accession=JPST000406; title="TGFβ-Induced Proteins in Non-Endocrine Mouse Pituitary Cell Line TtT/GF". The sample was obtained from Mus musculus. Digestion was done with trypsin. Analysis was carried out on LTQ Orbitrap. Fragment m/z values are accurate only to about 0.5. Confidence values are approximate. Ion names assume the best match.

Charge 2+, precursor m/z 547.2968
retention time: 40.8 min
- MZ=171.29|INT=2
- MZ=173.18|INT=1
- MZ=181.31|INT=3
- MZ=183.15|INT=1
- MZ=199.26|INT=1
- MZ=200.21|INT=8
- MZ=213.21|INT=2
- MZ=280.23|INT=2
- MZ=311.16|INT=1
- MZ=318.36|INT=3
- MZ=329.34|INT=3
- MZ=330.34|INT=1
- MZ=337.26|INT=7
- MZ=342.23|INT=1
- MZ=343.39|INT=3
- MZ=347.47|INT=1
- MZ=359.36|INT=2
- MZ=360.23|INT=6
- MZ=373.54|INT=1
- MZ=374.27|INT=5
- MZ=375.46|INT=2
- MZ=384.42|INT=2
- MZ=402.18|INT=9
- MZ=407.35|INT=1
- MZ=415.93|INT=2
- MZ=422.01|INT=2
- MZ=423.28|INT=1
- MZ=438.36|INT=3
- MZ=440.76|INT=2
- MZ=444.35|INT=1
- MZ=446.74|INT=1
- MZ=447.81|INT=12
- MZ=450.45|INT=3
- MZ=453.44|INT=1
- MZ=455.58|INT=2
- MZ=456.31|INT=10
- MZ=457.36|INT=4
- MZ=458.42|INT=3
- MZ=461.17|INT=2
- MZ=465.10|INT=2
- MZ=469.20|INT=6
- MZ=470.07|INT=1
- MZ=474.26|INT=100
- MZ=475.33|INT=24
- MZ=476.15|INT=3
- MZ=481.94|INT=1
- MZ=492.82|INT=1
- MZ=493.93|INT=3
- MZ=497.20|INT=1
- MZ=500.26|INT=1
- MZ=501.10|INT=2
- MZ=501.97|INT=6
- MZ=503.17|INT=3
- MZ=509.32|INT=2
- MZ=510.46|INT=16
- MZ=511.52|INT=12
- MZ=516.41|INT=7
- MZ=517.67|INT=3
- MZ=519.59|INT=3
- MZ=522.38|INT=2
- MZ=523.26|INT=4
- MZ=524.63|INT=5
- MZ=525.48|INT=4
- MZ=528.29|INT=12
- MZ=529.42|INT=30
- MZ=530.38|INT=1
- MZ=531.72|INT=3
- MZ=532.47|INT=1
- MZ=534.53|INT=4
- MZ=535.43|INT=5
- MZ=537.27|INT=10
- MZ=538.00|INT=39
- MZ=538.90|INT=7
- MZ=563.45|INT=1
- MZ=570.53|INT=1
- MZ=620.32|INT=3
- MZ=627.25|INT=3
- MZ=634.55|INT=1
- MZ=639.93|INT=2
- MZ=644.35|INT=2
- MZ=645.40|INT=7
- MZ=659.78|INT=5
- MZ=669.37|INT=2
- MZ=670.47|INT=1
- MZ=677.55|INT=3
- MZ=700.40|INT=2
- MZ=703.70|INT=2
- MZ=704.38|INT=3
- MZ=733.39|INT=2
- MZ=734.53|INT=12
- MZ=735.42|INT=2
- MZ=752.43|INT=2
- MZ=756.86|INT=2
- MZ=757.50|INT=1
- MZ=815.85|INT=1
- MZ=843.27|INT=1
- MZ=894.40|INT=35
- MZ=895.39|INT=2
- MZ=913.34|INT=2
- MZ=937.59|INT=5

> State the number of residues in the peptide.
Peptide length = 11 residues.

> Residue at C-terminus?
Arginine, symbol R.

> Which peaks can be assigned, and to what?
b5 at 474.26; precursor-H2O++ at 538.00; y9 at 894.40; b5 M+1 at 475.33; y8 at 734.53; y9++ at 447.81; b5-H2O at 456.31; b2 at 200.21; y3 at 337.26; b3 at 360.23; y4 at 450.45; b7-NH3 at 627.25; y7 at 677.55; y1 at 181.31; b7 at 644.35; y9 M+1 at 895.39; y8 M+1 at 735.42

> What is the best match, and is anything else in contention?
AQC[Carbamidomethyl]GGGLLGVR[Label:13C(6)], 0.99